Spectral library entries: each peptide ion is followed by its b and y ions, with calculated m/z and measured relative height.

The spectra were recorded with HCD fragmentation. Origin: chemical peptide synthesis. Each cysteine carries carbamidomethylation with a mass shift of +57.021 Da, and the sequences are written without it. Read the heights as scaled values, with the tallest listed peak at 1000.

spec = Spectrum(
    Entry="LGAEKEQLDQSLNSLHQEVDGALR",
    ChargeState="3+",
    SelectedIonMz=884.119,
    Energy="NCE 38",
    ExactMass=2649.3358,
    peak_list={171.113: (344, "b2"), 175.119: (269, "y1"), 242.150: (327, "b3"), 266.148: (14, "y5(2+)"), 288.203: (37, "y2"), 359.240: (22, "y3"), 371.193: (159, "b4"), 416.262: (1000, "y4"), 492.753: (18, "b9(2+)"), 499.287: (53, "b5"), 512.762: (182, "y9(2+)"), 531.289: (152, "y5"), 612.820: (39, "y11(2+)"), 628.330: (127, "b6"), 630.357: (197, "y6"), 669.842: (39, "y12(2+)"), 726.384: (24, "y13(2+)"), 756.389: (63, "b7"), 757.378: (30, "b14(2+)"), 759.400: (302, "y7"), 769.900: (31, "y14(2+)"), 833.929: (28, "y15(2+)"), 887.458: (437, "y8"), 891.442: (36, "y16(2+)"), 947.984: (37, "y17(2+)"), 984.500: (43, "b9"), 1024.517: (427, "y9"), 1137.601: (84, "y10"), 1199.590: (18, "b11"), 1224.633: (112, "y11"), 1338.676: (118, "y12"), 1451.760: (22, "y13"), 1538.792: (33, "y14")}
)

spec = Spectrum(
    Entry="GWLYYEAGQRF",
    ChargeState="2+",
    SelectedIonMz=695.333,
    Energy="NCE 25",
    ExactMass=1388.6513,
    peak_list={166.086: (32, "y1"), 244.108: (987, "b2"), 322.187: (63, "y2"), 357.192: (573, "b3"), 435.709: (30, "y7(2+)"), 450.246: (47, "y3"), 507.267: (278, "y4"), 517.241: (29, "y8(2+)"), 520.255: (127, "b4"), 573.783: (65, "y9(2+)"), 578.305: (339, "y5"), 612.793: (33, "b10(2+)"), 683.319: (54, "b5"), 707.347: (476, "y6"), 812.361: (41, "b6"), 870.410: (966, "y7"), 883.398: (36, "b7"), 1033.474: (1000, "y8"), 1146.558: (369, "y9")}
)

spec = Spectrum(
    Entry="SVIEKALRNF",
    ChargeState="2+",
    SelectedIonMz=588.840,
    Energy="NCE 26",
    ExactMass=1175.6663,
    peak_list={166.086: (45, "y1"), 187.108: (291, "b2"), 280.129: (60, "y2"), 300.192: (222, "b3"), 371.229: (19, "b7(2+)"), 374.727: (71, "y6(2+)"), 429.234: (169, "b4"), 436.230: (123, "y3"), 439.248: (178, "y7(2+)"), 449.279: (129, "b8(2+)"), 495.790: (1000, "y8(2+)"), 506.301: (177, "b9(2+)"), 545.324: (76, "y9(2+)"), 549.314: (221, "y4"), 557.329: (46, "b5"), 620.352: (592, "y5"), 628.366: (104, "b6"), 741.451: (58, "b7"), 748.446: (500, "y6"), 877.489: (575, "y7"), 897.552: (87, "b8"), 990.573: (352, "y8")}
)

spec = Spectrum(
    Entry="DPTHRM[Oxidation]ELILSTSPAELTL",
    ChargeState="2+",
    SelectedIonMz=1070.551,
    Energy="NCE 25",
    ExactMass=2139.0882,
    peak_list={233.150: (39, "y2"), 346.234: (25, "y3"), 451.194: (31, "b4"), 607.295: (20, "b5"), 611.816: (39, "b10(2+)"), 643.366: (499, "y6"), 655.332: (26, "b11(2+)"), 705.856: (46, "b12(2+)"), 730.398: (169, "y7"), 749.372: (128, "b13(2+)"), 831.446: (59, "y8"), 833.417: (198, "b15(2+)"), 883.373: (48, "b7"), 897.938: (1000, "b16(2+)"), 913.988: (90, "y16(2+)"), 918.478: (159, "y9"), 954.480: (953, "b17(2+)"), 964.512: (71, "y17(2+)"), 1005.004: (696, "b18(2+)"), 1013.038: (819, "y18(2+)"), 1031.562: (148, "y10"), 1109.541: (205, "b9"), 1144.646: (30, "y11"), 1222.625: (220, "b10"), 1309.657: (47, "b11"), 1410.705: (56, "b12"), 1497.737: (72, "b13")}
)

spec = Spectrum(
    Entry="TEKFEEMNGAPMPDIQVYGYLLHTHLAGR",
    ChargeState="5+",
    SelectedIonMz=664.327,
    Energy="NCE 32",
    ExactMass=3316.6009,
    peak_list={175.119: (197, "y1"), 180.100: (25, "b3(2+)"), 231.098: (142, "b2"), 232.140: (59, "y2"), 303.178: (150, "y3"), 394.224: (42, "y10(3+)"), 396.217: (177, "y7(2+)"), 416.262: (75, "y4"), 452.759: (102, "y8(2+)"), 467.586: (89, "y12(3+)"), 505.218: (49, "b8(2+)"), 506.261: (49, "b4"), 509.301: (144, "y9(2+)"), 533.729: (219, "b9(2+)"), 553.320: (269, "y5"), 590.833: (177, "y10(2+)"), 619.344: (600, "y11(2+)"), 635.304: (100, "b5"), 651.683: (551, "y17(3+)"), 654.368: (357, "y6"), 695.363: (76, "y18(3+)"), 700.875: (1000, "y12(2+)"), 750.410: (443, "y13(2+)"), 764.346: (175, "b6"), 791.427: (464, "y7"), 814.439: (270, "y14(2+)"), 870.981: (136, "y15(2+)"), 904.511: (210, "y8"), 928.494: (71, "y16(2+)"), 977.021: (496, "y17(2+)"), 1017.595: (62, "y9"), 1042.541: (57, "y18(2+)"), 1137.488: (81, "b10"), 1237.680: (73, "y11"), 1400.743: (98, "y12")}
)

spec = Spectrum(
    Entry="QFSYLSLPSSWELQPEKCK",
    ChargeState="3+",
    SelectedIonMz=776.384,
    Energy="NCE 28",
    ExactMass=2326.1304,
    peak_list={147.113: (66, "y1"), 276.134: (177, "b2"), 307.143: (78, "y2"), 331.171: (35, "y5(2+)"), 363.166: (89, "b3"), 435.238: (64, "y3"), 451.742: (28, "y7(2+)"), 652.819: (51, "y10(2+)"), 661.334: (396, "y5"), 744.861: (1000, "y12(2+)"), 789.392: (105, "y6"), 801.403: (273, "y13(2+)"), 844.919: (757, "y14(2+)"), 901.461: (392, "y15(2+)"), 902.476: (239, "y7"), 982.993: (123, "y16(2+)"), 1026.509: (313, "y17(2+)"), 1031.519: (83, "y8"), 1100.043: (49, "y18(2+)"), 1217.598: (35, "y9"), 1391.662: (42, "y11"), 1488.715: (144, "y12")}
)

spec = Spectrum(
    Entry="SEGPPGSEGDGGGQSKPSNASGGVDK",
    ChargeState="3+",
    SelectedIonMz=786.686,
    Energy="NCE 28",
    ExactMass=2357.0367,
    peak_list={147.113: (36, "y1"), 217.082: (99, "b2"), 262.140: (50, "y2"), 274.103: (116, "b3"), 371.156: (80, "b4"), 466.228: (62, "y10(2+)"), 468.209: (47, "b5"), 525.230: (30, "b6"), 562.283: (34, "y6"), 612.262: (31, "b7"), 714.305: (29, "b16(2+)"), 723.353: (144, "y16(2+)"), 741.305: (52, "b8"), 780.866: (47, "y17(2+)"), 809.377: (342, "y18(2+)"), 873.898: (157, "y19(2+)"), 917.414: (120, "y20(2+)"), 931.448: (304, "y10"), 942.404: (51, "b21(2+)"), 945.925: (230, "y21(2+)"), 994.451: (1000, "y22(2+)"), 1042.978: (128, "y23(2+)"), 1071.488: (274, "y24(2+)")}
)

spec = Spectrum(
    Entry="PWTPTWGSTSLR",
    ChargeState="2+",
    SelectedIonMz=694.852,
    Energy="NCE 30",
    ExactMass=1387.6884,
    peak_list={175.119: (22, "y1"), 284.139: (518, "b2"), 288.203: (3, "y2"), 375.235: (5, "y3"), 385.187: (323, "b3"), 454.235: (10, "y8(2+)"), 476.283: (6, "y4"), 502.762: (123, "y9(2+)"), 553.285: (80, "y10(2+)"), 563.315: (24, "y5"), 620.336: (140, "y6"), 769.367: (4, "b6"), 806.416: (102, "y7"), 907.463: (78, "y8"), 1004.516: (1000, "y9"), 1105.564: (439, "y10"), 1291.643: (59, "y11")}
)